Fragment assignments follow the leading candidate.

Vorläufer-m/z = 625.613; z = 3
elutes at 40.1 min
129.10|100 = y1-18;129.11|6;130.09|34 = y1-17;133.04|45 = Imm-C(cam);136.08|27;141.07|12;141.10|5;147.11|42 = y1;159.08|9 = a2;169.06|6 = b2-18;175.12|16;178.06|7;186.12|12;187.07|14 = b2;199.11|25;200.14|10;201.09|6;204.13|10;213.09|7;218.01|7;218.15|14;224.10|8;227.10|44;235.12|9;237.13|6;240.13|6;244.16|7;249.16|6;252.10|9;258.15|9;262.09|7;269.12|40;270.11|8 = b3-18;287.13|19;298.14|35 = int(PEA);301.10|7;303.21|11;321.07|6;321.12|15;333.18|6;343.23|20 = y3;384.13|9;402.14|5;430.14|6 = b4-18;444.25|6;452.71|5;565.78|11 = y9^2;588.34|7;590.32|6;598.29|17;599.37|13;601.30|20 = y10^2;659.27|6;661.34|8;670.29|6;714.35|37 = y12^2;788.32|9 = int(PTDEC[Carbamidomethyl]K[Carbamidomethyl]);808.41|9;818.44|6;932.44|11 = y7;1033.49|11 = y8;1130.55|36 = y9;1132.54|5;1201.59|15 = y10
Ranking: {"EGTC[Carbamidomethyl]PEAPTDEC[Carbamidomethyl]K[Carbamidomethyl]PVK": "45%", "EGTC[Carbamidomethyl]PEAPTDE[Carbamidomethyl]C[Carbamidomethyl]KPVK": "15%", "EGTC[Carbamidomethyl]PEAPTD[Carbamidomethyl]EC[Carbamidomethyl]KPVK": "15%"}
The fragments leave the site open.
Precursor neutral mass: 1873.817 Da

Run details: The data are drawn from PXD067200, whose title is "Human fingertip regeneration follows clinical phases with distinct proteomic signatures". The sample material stems from Homo sapiens. Sample conditions: material: wound fluid; clinical group: fingertip amputation wound; treatment: silicone finger cap. Enzyme: trypsin. Mass spectrometer: Q Exactive HF.